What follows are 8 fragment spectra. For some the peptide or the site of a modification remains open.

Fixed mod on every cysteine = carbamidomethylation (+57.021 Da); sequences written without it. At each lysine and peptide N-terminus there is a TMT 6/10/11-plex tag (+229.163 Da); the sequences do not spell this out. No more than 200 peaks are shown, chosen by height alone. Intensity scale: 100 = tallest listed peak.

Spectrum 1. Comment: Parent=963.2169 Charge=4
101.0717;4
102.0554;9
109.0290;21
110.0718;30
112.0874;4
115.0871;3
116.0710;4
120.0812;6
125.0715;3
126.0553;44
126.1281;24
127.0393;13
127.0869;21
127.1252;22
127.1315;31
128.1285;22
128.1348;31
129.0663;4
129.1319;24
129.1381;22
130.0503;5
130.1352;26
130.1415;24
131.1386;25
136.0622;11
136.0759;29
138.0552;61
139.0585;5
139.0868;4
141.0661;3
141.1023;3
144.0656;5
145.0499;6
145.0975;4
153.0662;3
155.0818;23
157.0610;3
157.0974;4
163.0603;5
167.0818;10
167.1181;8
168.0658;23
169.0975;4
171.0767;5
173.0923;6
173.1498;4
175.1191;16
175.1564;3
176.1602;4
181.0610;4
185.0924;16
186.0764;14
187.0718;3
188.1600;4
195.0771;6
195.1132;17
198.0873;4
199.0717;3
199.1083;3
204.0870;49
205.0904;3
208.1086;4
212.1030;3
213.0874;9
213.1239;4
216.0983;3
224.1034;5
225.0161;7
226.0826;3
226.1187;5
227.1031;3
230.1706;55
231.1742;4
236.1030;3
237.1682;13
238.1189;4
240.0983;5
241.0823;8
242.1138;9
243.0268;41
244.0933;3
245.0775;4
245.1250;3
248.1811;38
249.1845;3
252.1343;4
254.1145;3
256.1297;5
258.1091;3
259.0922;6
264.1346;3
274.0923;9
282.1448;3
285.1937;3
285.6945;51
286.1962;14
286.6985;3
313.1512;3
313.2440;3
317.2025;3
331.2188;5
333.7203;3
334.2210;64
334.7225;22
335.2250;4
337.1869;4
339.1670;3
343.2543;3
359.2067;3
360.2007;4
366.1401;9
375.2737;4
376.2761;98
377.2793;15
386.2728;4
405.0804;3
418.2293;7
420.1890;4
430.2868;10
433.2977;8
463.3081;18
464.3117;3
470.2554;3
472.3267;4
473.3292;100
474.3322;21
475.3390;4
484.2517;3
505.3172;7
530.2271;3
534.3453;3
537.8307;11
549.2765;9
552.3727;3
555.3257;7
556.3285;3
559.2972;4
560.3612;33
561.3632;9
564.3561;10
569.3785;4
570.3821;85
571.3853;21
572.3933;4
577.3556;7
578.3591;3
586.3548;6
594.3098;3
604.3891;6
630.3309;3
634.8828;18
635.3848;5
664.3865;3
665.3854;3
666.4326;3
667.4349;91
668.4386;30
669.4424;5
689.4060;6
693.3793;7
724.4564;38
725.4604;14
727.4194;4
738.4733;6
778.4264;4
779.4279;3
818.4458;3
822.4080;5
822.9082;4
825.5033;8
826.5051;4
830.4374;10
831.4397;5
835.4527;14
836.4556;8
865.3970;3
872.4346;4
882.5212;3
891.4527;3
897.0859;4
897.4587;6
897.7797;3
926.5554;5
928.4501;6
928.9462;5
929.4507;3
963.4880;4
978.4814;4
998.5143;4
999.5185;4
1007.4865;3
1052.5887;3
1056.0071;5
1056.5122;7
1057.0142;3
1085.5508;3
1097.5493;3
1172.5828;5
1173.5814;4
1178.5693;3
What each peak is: nothing assigned
Best match: unidentified

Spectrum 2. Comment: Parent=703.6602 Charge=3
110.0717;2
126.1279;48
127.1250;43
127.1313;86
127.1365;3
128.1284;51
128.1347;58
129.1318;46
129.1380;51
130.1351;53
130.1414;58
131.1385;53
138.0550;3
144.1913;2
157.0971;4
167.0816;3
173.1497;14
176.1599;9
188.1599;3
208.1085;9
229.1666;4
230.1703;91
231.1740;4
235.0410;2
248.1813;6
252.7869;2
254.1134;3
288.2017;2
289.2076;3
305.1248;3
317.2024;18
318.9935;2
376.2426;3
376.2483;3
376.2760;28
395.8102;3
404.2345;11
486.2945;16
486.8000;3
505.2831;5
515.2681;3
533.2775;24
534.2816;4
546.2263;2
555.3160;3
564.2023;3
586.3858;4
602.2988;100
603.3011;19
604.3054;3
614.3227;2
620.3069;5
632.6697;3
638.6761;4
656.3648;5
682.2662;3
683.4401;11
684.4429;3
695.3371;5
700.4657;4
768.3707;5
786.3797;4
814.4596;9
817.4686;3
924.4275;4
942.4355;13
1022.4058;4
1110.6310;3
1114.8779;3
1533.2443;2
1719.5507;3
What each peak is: b4-H3PO4 at 602.30; intact tag at 230.17; tag reporter at 127.13; tag reporter at 130.14; tag reporter at 128.13; tag reporter at 130.14; tag reporter at 131.14; tag reporter at 128.13; tag reporter at 129.14; tag reporter at 126.13; tag reporter at 129.13; tag reporter at 127.13; y1 at 376.28; b3 at 533.28; b4-H3PO4 isotope at 603.30; b1 at 317.20; y7^2+ at 486.29; b2 at 404.23; y4-NH3 at 683.44; a3 at 505.28; y11-H3PO4^2+ at 656.36; intact tag isotope at 231.17; b3 isotope at 534.28; b6-H3PO4 at 786.38; y4 at 700.47; y3-NH3 at 586.39; b3-H2O at 515.27; a1 at 289.21; y4-NH3 isotope at 684.44; b4-H3PO4 2nd isotope at 604.31; tag reporter at 127.14; y7^2+ isotope at 486.80; b4-H2O at 682.27; a2 at 376.24
Best match: SSES(+79.97)PSSS(+79.97)PSSPARK
P(correct): 60%
Other candidates: SSES(+79.97)PSS(+79.97)SPSSPARK (15%); SSESPS(+79.97)SS(+79.97)PSSPARK (10%)

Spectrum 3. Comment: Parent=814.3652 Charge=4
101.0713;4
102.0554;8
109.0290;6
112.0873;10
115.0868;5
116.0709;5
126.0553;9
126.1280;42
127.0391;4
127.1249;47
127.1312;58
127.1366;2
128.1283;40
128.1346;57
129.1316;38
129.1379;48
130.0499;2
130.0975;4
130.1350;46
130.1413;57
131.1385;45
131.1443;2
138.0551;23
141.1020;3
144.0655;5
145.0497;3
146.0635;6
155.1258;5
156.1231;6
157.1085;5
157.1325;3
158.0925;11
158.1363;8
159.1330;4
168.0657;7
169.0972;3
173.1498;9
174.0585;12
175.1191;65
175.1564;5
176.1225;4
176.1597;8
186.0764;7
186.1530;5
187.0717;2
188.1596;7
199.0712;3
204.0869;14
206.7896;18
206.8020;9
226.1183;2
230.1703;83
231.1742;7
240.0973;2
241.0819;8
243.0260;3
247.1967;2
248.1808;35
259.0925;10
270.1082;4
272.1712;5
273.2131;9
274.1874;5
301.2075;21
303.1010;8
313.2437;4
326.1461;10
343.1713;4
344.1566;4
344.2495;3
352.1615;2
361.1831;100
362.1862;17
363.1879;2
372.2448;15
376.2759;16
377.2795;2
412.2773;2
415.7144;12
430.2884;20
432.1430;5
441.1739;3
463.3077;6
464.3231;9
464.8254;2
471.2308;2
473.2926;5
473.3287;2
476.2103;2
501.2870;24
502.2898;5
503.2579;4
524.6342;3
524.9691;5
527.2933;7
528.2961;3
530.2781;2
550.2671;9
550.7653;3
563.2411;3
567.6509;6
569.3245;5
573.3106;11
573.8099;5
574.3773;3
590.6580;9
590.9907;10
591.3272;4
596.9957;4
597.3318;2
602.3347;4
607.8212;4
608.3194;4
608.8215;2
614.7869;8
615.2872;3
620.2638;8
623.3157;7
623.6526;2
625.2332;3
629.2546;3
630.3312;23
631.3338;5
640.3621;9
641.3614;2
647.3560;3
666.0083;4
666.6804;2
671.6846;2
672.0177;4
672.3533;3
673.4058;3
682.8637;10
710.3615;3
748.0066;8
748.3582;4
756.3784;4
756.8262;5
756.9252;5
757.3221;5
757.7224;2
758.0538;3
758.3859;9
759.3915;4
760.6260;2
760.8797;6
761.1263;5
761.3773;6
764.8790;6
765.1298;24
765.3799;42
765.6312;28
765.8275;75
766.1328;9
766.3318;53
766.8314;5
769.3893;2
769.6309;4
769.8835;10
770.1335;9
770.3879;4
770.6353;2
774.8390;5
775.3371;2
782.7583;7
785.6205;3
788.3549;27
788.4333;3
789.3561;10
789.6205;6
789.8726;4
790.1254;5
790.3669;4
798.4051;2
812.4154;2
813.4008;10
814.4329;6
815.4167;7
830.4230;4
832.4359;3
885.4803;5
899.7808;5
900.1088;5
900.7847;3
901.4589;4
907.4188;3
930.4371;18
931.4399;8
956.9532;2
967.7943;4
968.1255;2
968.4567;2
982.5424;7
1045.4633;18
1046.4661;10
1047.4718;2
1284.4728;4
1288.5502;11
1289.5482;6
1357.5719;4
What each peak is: nothing assigned
Best match: no reliable match

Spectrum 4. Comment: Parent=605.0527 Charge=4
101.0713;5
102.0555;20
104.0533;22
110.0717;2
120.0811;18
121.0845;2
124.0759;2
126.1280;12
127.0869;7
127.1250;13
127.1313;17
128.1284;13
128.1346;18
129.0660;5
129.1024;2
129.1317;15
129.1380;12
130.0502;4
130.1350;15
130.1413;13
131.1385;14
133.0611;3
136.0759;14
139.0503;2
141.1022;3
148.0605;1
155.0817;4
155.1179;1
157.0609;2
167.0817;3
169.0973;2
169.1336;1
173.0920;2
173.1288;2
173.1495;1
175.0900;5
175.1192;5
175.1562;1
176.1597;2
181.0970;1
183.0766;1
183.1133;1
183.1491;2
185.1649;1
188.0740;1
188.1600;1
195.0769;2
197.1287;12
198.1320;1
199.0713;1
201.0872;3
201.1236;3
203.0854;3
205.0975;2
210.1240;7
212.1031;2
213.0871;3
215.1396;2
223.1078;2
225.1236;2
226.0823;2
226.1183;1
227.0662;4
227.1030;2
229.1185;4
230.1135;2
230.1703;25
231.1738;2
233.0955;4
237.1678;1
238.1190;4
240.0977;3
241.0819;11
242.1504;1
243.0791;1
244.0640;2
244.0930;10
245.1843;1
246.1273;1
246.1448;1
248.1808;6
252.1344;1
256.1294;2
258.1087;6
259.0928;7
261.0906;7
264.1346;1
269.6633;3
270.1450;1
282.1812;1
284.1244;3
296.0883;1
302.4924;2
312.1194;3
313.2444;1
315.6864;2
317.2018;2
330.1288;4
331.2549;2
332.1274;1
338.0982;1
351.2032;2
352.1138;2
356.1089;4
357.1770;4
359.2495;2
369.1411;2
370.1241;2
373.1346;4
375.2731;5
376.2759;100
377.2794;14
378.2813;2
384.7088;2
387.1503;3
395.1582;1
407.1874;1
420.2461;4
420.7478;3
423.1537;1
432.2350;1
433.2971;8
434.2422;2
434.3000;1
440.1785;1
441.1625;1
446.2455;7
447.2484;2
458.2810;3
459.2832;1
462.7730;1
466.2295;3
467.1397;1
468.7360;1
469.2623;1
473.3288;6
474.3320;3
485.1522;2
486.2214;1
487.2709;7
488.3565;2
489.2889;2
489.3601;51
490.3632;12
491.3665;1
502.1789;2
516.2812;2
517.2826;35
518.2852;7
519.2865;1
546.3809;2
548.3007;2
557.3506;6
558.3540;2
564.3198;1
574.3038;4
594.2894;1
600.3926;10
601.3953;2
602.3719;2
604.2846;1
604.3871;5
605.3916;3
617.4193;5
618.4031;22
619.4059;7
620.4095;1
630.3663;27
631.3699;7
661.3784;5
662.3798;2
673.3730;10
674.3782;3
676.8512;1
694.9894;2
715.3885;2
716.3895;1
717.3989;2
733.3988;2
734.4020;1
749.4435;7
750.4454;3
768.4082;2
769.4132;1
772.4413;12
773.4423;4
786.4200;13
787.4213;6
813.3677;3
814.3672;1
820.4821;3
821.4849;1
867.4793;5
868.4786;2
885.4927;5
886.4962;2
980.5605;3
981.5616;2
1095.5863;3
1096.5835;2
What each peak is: y1 at 376.28; y2 at 489.36; b3 at 517.28; b4 at 630.37; intact tag at 230.17; y3 at 618.40; imm. M at 104.05; imm. E at 102.06; tag reporter at 128.13; tag reporter at 127.13; tag reporter at 130.14; tag reporter at 129.13; y1 isotope at 377.28; tag reporter at 131.14; tag reporter at 128.13; b6-H3PO4 at 786.42; tag reporter at 130.14; tag reporter at 127.13; tag reporter at 126.13; y2 isotope at 490.36; tag reporter at 129.14; internal EE-H2O at 241.08; internal DQ at 244.09; y3-H2O at 600.39; b2 at 446.25; b3 isotope at 518.29; y4 at 749.44; internal ME at 261.09; b4 isotope at 631.37; y3 isotope at 619.41; internal EE at 259.09; internal QE at 258.11; b6-H3PO4 isotope at 787.42; internal AM-CO at 175.09; imm. Q at 101.07; b7-H3PO4 at 885.49; internal DQE at 373.13; internal ME-CO at 233.10; internal LDQ at 357.18; internal EEA at 330.13; internal LD at 229.12; internal QEE at 387.15; internal EEA-H2O at 312.12; internal AM at 203.09; internal EA at 201.09; y5 at 820.48; internal LS at 201.12; internal QE-H2O at 240.10; y4 isotope at 750.45; b7-H3PO4 isotope at 886.50; b1 at 317.20; b2 isotope at 447.25; internal LS-CO at 173.13; internal QEE-H2O at 369.14; y3-H2O isotope at 601.40; b5 at 717.40; a3 at 489.29; y1-NH3 at 359.25; y1 2nd isotope at 378.28; internal EA-CO at 173.09; internal QE-CO at 230.11; intact tag isotope at 231.17; a4 at 602.37; internal DQEE at 502.18; y2 2nd isotope at 491.37; internal LS-H2O at 183.11; internal ME-H2O at 243.08; y2^2+ at 245.18; internal EAM at 332.13; y5 isotope at 821.48; b3 2nd isotope at 519.29; internal EA-H2O at 183.08; internal LDQE at 486.22; y3 2nd isotope at 620.41
Best match: SEALSS(+79.97)VLDQEEAMEIK
P(correct): 90%
Other candidates: SEALS(+79.97)SVLDQEEAMEIK (5%)

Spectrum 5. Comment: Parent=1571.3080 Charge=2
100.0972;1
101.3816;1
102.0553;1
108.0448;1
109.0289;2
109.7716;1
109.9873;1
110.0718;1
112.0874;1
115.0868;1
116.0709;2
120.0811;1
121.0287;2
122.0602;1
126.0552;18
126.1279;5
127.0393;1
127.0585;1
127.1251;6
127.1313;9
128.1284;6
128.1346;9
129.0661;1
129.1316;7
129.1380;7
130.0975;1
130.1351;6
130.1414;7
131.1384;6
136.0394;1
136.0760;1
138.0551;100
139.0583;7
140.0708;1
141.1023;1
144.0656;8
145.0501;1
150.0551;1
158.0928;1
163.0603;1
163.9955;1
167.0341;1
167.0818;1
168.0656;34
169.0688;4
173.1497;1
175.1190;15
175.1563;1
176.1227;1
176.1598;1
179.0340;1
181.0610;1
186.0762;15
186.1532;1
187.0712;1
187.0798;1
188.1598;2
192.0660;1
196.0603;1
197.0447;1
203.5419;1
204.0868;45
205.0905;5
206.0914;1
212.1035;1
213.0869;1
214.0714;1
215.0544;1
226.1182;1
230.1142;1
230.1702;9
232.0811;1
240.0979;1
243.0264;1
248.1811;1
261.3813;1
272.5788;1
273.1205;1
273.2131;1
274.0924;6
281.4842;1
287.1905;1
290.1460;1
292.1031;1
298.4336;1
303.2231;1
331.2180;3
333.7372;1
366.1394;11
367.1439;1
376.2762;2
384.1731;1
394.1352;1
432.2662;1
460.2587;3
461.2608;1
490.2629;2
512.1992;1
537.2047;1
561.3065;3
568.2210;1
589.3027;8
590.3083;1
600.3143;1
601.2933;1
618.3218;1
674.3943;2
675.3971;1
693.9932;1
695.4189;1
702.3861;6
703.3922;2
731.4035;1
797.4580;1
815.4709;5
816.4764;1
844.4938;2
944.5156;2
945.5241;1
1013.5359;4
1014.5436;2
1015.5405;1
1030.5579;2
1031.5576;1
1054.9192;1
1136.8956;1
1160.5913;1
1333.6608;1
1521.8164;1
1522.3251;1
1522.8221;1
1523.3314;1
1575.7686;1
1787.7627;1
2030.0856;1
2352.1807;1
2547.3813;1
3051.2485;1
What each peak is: nothing assigned
Best match: unassigned

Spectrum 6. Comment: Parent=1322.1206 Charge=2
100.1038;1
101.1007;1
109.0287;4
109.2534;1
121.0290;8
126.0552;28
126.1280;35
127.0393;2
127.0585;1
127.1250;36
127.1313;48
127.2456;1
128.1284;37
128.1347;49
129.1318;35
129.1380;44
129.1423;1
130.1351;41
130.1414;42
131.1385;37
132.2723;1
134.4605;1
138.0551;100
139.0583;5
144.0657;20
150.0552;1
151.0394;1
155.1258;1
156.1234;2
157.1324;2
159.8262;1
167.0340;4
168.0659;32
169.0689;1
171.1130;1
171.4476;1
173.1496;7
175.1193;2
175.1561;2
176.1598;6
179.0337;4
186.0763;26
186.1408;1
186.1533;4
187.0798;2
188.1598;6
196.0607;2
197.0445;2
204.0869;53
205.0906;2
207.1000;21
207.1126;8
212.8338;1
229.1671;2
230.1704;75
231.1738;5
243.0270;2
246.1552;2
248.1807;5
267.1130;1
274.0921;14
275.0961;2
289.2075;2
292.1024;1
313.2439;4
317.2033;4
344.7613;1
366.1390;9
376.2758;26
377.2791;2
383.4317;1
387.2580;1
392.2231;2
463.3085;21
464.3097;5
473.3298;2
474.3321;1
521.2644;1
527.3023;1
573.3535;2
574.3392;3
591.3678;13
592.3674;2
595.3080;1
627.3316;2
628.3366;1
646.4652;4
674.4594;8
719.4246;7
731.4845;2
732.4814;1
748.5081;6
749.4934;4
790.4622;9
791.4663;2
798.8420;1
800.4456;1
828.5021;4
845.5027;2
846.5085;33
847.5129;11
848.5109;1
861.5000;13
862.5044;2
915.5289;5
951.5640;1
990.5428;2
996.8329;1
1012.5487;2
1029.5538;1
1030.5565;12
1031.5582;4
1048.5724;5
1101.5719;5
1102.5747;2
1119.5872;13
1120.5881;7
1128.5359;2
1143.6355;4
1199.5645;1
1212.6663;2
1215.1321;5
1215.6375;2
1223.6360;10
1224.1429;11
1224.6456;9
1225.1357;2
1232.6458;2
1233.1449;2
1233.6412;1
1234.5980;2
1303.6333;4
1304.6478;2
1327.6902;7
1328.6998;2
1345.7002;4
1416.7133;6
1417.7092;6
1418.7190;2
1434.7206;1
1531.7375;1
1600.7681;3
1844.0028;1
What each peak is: intact tag at 230.17; tag reporter at 128.13; tag reporter at 127.13; tag reporter at 129.14; tag reporter at 130.14; tag reporter at 130.14; tag reporter at 128.13; tag reporter at 131.14; tag reporter at 127.13; tag reporter at 129.13; tag reporter at 126.13; b4 at 846.51; y1 at 376.28; y2 at 463.31; y3 at 591.37; y6 at 861.50; y8 at 1119.59; b6-H3PO4 at 1030.56; b4 isotope at 847.51; y5 at 790.46; b2 at 674.46; y8 isotope at 1120.59; y4 at 719.42; y11-H3PO4 at 1416.71; y11-H3PO4 isotope at 1417.71; b5-H3PO4 at 915.53; intact tag isotope at 231.17; y2 isotope at 464.31; y8-H2O at 1101.57; a2 at 646.47; b6-H3PO4 isotope at 1031.56; y10-H3PO4 at 1303.63; b4-H2O at 828.50; b1 at 317.20; b7-H3PO4 at 1143.64; y3-NH3 at 574.34; y7 at 990.54; y3 isotope at 592.37; y6 isotope at 862.50; y1 isotope at 377.28; y8-H2O isotope at 1102.57; b3 at 731.48; y11-H3PO4 2nd isotope at 1418.72; y3-H2O at 573.35; a1 at 289.21; y10-H3PO4 isotope at 1304.65; y5 isotope at 791.47; b6 at 1128.54; b4 2nd isotope at 848.51; y12-H3PO4 at 1531.74; b3 isotope at 732.48; tag reporter at 129.14
Best match: SKGDS(+79.97)DIS(+79.97)DEEAAQQSK at M+1
P(correct): 99%

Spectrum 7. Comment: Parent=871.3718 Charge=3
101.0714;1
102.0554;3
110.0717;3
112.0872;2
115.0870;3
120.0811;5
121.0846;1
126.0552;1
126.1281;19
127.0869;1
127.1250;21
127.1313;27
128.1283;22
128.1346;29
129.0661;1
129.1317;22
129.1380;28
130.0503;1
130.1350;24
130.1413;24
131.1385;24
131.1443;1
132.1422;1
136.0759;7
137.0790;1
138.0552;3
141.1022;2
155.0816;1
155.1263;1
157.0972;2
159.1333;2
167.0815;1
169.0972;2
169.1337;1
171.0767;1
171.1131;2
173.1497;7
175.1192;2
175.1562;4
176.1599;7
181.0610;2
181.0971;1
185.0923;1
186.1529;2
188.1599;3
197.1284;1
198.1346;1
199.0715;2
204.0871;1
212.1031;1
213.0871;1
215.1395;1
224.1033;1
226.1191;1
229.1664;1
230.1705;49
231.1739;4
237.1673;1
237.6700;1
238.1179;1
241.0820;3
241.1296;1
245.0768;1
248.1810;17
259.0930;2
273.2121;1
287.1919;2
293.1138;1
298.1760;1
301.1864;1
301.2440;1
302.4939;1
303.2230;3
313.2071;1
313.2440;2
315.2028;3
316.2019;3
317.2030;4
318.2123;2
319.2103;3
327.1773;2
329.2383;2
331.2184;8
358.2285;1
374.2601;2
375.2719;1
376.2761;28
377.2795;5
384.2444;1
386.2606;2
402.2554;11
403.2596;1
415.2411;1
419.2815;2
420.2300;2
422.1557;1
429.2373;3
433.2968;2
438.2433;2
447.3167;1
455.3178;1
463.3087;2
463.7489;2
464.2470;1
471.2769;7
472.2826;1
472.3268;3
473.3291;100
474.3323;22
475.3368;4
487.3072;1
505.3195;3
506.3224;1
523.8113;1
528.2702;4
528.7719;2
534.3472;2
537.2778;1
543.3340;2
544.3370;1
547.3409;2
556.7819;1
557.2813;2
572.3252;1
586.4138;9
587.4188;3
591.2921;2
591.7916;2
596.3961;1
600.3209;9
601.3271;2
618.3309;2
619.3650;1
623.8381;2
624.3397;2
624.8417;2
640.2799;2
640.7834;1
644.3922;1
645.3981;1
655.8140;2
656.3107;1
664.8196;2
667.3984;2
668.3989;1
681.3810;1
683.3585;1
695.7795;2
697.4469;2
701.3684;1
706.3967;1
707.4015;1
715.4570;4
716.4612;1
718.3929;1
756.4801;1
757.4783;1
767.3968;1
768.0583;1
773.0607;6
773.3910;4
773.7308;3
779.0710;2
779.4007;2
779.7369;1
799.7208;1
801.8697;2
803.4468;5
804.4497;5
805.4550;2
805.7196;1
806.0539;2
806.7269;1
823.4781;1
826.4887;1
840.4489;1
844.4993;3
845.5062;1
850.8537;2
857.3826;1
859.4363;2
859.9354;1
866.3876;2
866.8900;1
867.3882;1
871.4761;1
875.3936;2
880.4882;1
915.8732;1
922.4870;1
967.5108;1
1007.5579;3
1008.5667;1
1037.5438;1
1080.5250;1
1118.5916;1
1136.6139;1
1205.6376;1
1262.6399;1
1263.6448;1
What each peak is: nothing assigned
Best match: unidentified

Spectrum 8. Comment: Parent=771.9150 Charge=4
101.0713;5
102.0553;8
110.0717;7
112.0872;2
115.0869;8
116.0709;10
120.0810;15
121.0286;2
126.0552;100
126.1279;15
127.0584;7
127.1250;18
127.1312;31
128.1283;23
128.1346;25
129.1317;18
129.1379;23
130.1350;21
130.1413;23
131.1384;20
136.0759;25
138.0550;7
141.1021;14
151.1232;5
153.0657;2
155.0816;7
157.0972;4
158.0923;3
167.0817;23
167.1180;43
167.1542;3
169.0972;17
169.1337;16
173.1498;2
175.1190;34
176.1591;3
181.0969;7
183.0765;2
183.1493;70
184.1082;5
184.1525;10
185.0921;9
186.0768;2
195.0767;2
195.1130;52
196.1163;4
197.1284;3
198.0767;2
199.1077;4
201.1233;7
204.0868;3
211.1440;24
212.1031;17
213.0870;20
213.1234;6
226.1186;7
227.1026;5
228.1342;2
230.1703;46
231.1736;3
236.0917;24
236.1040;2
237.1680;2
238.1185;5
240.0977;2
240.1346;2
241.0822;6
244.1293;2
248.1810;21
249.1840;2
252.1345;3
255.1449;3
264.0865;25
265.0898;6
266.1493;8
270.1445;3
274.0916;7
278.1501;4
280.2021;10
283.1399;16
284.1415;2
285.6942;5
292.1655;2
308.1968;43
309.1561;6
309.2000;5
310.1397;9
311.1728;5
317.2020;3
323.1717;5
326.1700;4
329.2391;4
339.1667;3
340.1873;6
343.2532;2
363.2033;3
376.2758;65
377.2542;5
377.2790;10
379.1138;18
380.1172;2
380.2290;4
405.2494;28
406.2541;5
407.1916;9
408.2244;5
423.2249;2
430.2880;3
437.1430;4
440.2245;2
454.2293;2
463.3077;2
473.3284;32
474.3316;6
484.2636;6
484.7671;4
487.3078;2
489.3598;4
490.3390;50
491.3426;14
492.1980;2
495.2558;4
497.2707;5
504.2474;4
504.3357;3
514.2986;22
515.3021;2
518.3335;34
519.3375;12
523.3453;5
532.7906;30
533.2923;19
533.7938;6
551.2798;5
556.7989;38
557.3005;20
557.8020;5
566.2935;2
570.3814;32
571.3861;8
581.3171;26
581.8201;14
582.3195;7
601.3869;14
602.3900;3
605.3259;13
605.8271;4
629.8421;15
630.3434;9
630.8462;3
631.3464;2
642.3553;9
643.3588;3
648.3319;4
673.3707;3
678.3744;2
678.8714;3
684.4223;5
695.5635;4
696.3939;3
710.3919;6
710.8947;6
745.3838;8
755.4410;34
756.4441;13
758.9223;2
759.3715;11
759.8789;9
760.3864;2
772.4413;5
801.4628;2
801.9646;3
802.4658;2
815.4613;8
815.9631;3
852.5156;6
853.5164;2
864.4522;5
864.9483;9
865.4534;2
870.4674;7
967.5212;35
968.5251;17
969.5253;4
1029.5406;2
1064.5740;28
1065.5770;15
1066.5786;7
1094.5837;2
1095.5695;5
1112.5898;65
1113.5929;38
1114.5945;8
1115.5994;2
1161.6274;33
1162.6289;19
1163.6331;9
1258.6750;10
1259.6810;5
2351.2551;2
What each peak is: nothing assigned
Best match: unknown

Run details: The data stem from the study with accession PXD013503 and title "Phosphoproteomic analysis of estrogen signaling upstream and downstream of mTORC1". Sample organism: Homo sapiens. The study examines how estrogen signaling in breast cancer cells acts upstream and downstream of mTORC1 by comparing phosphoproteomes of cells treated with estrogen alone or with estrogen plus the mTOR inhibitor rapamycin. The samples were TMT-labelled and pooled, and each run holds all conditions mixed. Data acquired on Q Exactive.